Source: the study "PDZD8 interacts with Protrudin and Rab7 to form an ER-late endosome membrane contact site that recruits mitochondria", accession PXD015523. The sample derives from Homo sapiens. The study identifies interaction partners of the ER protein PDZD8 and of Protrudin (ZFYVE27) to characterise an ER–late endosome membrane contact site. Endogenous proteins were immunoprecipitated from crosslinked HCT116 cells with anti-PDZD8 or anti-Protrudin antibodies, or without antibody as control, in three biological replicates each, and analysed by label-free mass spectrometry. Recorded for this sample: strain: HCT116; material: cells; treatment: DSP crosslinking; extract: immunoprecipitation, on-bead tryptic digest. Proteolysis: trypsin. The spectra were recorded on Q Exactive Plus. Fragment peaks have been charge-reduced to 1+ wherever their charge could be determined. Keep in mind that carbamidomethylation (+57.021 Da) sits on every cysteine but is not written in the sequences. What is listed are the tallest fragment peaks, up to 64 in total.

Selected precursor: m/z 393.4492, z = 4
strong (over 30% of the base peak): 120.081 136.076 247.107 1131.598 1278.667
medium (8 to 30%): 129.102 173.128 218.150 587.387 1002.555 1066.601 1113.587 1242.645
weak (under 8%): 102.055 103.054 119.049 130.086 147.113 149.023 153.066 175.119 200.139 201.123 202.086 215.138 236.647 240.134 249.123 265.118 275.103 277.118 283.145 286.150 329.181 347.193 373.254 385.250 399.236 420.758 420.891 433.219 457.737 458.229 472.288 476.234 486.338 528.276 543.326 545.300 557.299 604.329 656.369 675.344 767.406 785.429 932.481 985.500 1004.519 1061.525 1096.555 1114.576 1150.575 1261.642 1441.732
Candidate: EYFERLEKEEAK
Reliability: 99%
Close rivals: none close
Chemical formula: C70H107N17O24; Calculated mass: 1569.7675 Da; Matched intensity: 68%; Bonds covered: 9 of 11; Protein's organism: Homo sapiens
Assignments: 102.06: a1, 120.08: F immonium, 129.10: y1-18, 130.09: y1-17, 136.08: Y immonium, 147.11: y1, 200.14: y2-18, 201.12: y2-17, 218.15: y2, 249.12: int(FE-28), 265.12: a2, 275.10: b2-18, 277.12: int(FE), 286.15: int(ER), 329.18: y3-18, 347.19: y3, 399.24: int(ERL), 433.22: int(FER), 476.23: y4, 528.28: int(ERLE), 557.30: y9-18^2, 604.33: y5, 1002.56: y8, 1113.59: y9-18, 1114.58: y9-17, 1131.60: y9, 1261.64: y10-17, 1278.67: y10, 1441.73: y11